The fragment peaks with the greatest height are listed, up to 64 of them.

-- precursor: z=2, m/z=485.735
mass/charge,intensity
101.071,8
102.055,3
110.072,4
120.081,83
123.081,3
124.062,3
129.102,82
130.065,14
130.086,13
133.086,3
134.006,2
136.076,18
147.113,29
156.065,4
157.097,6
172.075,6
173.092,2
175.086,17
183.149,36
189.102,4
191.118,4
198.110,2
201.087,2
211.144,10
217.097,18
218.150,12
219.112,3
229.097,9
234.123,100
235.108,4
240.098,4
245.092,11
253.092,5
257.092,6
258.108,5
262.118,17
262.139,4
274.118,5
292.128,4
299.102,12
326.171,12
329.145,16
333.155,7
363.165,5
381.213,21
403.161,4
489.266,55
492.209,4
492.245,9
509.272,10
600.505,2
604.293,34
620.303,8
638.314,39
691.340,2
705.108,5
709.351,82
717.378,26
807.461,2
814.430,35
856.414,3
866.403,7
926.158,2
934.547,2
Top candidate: NFAEQYAK
Match probability: 99%
PTMs: none
Bonds covered: 7 of 7
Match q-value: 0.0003
From protein: Ferredoxin-thioredoxin reductase, catalytic chain (ftrC, Q55389)
Taxon: Synechocystis sp.
Order taken from the database: none
Peak assignments: immonium Q 101.071; immonium E 102.055; immonium F 120.081; y1-H2O 129.102; y1-NH3 130.086; immonium Y 136.076; y1 147.113; int(AE-CO) 173.092; int(FA-CO) 191.118; int(AE) 201.087; y2 218.150; int(FA) 219.112; a2 234.123; int(YA) 235.108; int(EQ-H2O) 240.098; b2-NH3 245.092; int(EQ) 258.108; b2 262.118; int(QY) 292.128; int(AEQ) 329.145; b3 333.155; int(QYA) 363.165; y3 381.213; int(AEQY) 492.209; y4-NH3 492.245; y4 509.272; y5-H2O 620.303; y5 638.314; y6-H2O 691.340; y6 709.351; y7 856.414

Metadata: The sample was sourced from Synechocystis sp. PCC 6803. High-density culture, rhamnose induction 24 h, bead lysis, DDM solubilisation, anti-FLAG M2 co-IP, FLAG peptide elution; Lys-C/trypsin digestion, StageTip cleanup; EASY-nLC 1200 C18 36 min gradient, Q Exactive HF DDA top7 HCD. Recorded for this sample: strain: PCC 6803 wild type; material: cells; genotype: wild type carrying rhamnose-inducible FLAG-tagged protein plasmid; medium: CD medium, high-density cultivation; time: 24 h after rhamnose induction; extract: anti-FLAG co-immunoprecipitation eluate. Proteins were digested with trypsin. The peptides were measured on Q Exactive HF. Peaks come from MaxQuant's processed lists, in which most multiply charged fragments are given as 1+.